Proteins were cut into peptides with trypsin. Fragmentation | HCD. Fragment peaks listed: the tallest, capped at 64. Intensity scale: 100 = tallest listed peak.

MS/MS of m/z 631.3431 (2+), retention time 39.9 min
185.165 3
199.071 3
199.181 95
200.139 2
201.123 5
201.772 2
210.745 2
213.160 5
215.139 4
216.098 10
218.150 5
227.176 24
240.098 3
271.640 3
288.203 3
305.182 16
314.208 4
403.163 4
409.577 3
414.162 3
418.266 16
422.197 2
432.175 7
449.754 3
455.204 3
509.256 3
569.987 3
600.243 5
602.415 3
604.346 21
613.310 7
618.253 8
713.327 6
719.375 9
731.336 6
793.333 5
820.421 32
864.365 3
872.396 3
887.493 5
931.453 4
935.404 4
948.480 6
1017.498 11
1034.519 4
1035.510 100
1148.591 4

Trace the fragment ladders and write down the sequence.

The precursor m/z of 631.3431 at charge 2+ translates to a neutral mass of 1260.672 Da.

y fragments, read from the C-terminus, starting with one water and one proton (19.018):
y2 218.150: +199.132 = a gap (could be A + K, in either order)
y3 305.182: +87.032 = S
y4 418.266: +113.084 = L/I
y5 604.346: +186.080 = W
y6 719.375: +115.029 = D
y7 820.421: +101.046 = T
y8 948.480: +128.059 = Q
y9 1035.510: +87.030 = S
y10 1148.591: +113.081 = L/I
The whole peptide (MH+) lies 113.09 above the last y ion, matching L/I

b-ion ladder, read starting at the N-terminus, from a single proton (1.007):
b2 227.176: +226.169 = a gap consistent with L/I + L/I
b3 314.208: +87.032 = S

These steps get as far as LLSQTDWLS[199.132 Da], leaving the gaps open. L is written for L/I.

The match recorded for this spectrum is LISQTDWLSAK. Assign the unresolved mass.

AK accounts for the 199.132 gap (calc. 199.132).
The peptide's calculated mass is 1260.671 Da.

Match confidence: high, 99%
Marked peaks: a2 = 199.181; y2-18 = 200.139; y2-17 = 201.123; internal SQ = 216.098; y2 = 218.150; b2 = 227.176; y3 = 305.182; b3 = 314.208; internal TDW = 403.163; y4 = 418.266; internal SQTD = 432.175; y9-18^2 = 509.256; y5 = 604.346; y6 = 719.375; y7 = 820.421; y8-17 = 931.453; y8 = 948.480; y9-18 = 1017.498; y9 = 1035.510; y10 = 1148.591